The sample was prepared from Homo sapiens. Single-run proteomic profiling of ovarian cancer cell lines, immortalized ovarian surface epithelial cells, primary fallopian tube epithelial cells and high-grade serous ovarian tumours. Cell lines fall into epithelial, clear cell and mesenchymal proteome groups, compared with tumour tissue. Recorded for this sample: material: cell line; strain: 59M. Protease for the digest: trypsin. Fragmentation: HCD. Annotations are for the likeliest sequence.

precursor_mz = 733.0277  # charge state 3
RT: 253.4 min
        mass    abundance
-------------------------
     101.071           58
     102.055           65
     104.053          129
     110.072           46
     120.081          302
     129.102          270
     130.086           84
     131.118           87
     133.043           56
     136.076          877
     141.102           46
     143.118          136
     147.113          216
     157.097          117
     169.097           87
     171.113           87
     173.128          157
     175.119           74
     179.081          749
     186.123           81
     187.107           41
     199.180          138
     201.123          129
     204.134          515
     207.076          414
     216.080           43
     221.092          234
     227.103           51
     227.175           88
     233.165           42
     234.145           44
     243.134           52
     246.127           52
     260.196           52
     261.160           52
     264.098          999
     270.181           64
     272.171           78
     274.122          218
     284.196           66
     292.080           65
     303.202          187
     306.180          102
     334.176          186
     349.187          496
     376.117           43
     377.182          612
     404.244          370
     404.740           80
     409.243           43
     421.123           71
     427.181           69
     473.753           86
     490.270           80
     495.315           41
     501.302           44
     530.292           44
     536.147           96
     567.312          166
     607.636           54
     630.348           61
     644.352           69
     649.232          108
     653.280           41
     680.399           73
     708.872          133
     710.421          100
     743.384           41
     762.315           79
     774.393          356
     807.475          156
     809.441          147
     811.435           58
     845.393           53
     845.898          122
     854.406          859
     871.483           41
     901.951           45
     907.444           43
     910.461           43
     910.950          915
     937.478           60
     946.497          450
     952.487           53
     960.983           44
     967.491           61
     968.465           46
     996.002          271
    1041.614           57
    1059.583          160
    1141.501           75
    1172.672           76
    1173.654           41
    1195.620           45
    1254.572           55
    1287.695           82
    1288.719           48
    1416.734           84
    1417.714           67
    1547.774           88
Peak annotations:
ion	m/z
b2	264.098
y15++	910.950
imm Y	136.076
y14++	854.406
a1	179.081
b3	377.182
y2	204.134
a3	349.187
y8	946.497
b1	207.076
y13++	774.393
y17++	996.002
y1-H2O	129.102
internal IC(cam)	274.122
y1	147.113
y3	303.202
y5	567.312
y9	1059.583
internal TV-CO	173.128
y7	809.441
internal II-CO	199.180
internal GI-CO	143.118
y12++	708.872
imm M	104.053
internal TV	201.123
y14-NH3++	845.898
internal VG	157.097
internal C(cam)MED	536.147
y13	1547.774
internal II	227.175
internal GI	171.113
y8++	473.753
y1-NH3	130.086
y12	1416.734
y11	1287.695
y2-H2O	186.123
b4	490.270
y10	1172.672
y6	680.399
internal C(cam)ME	421.123
y11++	644.352
internal GII	284.196
internal C(cam)M	292.080
imm E	102.055
y16++	967.491
imm C(cam)	133.043
y15+++	607.636
internal EI	243.134
internal IC(cam)-CO	246.127
imm H	110.072
y15-H2O++	901.951
y9++	530.292
internal MED	376.117
y2-NH3	187.107
First choice: (carb)-YGIIC(cam)MEDLIHEIYTVGK
How sure: 99%
Elemental formula: C98H153N23O30S2
Monoisotopic mass: 2196.0595 Da
Precursor mass error: +0.8 ppm
Matched intensity: 76%
Backbone bonds with an ion: 16 of 17
Protein match: Large ribosomal subunit protein uL30 (RPL7, P18124)
Position in protein: 182-199
Order not fixed by the main ion series: Y14-T15